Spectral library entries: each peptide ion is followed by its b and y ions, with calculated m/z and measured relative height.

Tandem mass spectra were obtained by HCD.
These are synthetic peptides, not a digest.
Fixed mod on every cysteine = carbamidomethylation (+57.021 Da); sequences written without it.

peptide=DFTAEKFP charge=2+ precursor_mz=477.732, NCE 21
[116.071,94] y1;
[263.103,64] b2;
[263.139,91] y2;
[346.684,26] y6++;
[364.150,22] b3;
[391.234,10] y3;
[420.219,9] y7++;
[435.187,4] b4;
[520.277,24] y4;
[564.230,12] b5;
[591.314,44] y5;
[692.361,100] y6;
[839.393,73] b7

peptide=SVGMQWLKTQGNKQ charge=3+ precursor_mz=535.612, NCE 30
[147.076,22] y1;
[187.108,35] b2;
[195.111,1] y3++;
[244.129,15] b3;
[275.171,6] y2;
[375.170,2] b4;
[389.214,8] y3;
[402.222,5] y7++;
[446.236,6] y4;
[458.764,3] y8++;
[551.804,10] y9++;
[574.294,2] y5;
[615.833,13] y10++;
[675.342,9] y6;
[681.353,6] y11++;
[709.864,100] y12++;
[759.398,2] y13++;
[803.437,9] y7;
[916.521,7] y8;
[1102.600,7] y9

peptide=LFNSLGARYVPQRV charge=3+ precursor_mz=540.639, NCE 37
[118.086,2] y1;
[261.160,10] b2;
[274.187,2] y2;
[499.299,19] y4;
[523.299,13] y9++;
[579.841,10] y10++;
[598.367,3] y5;
[623.357,22] y11++;
[680.378,100] y12++;
[753.912,49] y13++;
[761.430,5] y6

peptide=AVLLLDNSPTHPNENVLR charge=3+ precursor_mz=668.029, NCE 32
[171.113,59] b2;
[175.119,22] y1;
[284.197,67] b3;
[288.203,3] y2;
[397.281,14] b4;
[421.230,5] y7++;
[489.759,13] y8++;
[501.314,4] y4;
[540.283,5] y9++;
[588.810,33] y10++;
[632.326,17] y11++;
[689.347,31] y12++;
[744.400,3] y6;
[746.861,56] y13++;
[803.403,100] y14++;
[808.407,2] b15++;
[841.453,71] y7;
[859.945,37] y15++;
[916.487,22] y16++;
[978.512,9] y8;
[1079.559,5] y9;
[1176.612,18] y10